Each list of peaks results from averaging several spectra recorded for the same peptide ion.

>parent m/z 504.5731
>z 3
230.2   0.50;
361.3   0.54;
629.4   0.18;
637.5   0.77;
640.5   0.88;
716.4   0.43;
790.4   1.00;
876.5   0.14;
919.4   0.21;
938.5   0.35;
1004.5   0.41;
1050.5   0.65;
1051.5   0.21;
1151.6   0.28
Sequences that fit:
1. DVERDEMEFITK 0.90
PTMs: none
Calculated monoisotopic mass: 1510.6974 Da
Intensity explained: 51%
Order not shown by the fragments: D1-M7, I10-K12
Interpreted peaks:
* 230.2 = y2-H2O
* 361.3 = y3
* 637.5 = y5
* 640.5 = y10-H2O^2
* 1004.5 = b8
* 1151.6 = b9

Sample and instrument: The sample originates from Zea mays. Acquired with HCD fragmentation. Fragment tolerance: 0.5 m/z.